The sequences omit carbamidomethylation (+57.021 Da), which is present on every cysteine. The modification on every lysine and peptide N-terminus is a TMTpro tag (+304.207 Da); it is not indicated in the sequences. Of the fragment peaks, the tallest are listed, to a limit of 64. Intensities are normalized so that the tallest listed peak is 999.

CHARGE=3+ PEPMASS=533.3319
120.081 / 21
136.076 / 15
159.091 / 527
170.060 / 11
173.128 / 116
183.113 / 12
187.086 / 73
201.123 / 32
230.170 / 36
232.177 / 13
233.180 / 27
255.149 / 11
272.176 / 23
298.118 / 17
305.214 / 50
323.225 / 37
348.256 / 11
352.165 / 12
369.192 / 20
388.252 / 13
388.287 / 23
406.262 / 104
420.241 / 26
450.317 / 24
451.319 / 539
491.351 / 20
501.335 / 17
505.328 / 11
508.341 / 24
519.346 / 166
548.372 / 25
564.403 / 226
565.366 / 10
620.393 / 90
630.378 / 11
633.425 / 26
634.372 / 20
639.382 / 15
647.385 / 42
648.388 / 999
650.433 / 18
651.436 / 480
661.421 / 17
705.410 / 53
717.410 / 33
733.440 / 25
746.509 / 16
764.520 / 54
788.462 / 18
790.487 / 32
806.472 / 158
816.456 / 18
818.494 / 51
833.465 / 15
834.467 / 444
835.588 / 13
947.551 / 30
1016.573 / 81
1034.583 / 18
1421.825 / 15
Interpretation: TLEWLSLK [very high, 99%]
Elemental formula: C63[13C]14H126N12[15N]4O19; Mass error: +0.2 ppm; Precursor neutral mass: 1596.974 Da
Peak identities: 451.32 y1 | 564.40 y2 | 651.44 y3 | 764.52 y4 | 406.26 b1 | 519.35 b2 | 648.39 b3 | 834.47 b4 | 947.55 b5 | 1034.58 b6 | 633.43 y3-18 | 746.51 y4-18 | 501.34 b2-18 | 630.38 b3-18 | 816.46 b4-18 | 1016.57 b6-18 | 491.35 a2 | 620.39 a3 | 806.47 a4 | 173.13 internal LS-28 | 183.11 internal LS-18 | 201.12 internal LS | 159.09 immonium W | 305.21 whole tag

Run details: The material is from Rattus norvegicus. Experimental condition: material: hippocampus; time: aged (70 weeks old at start); tmt mix: ethanol gavage and water gavage rats; fraction: 18. The proteins had been digested by trypsin. Recorded on Q Exactive HF.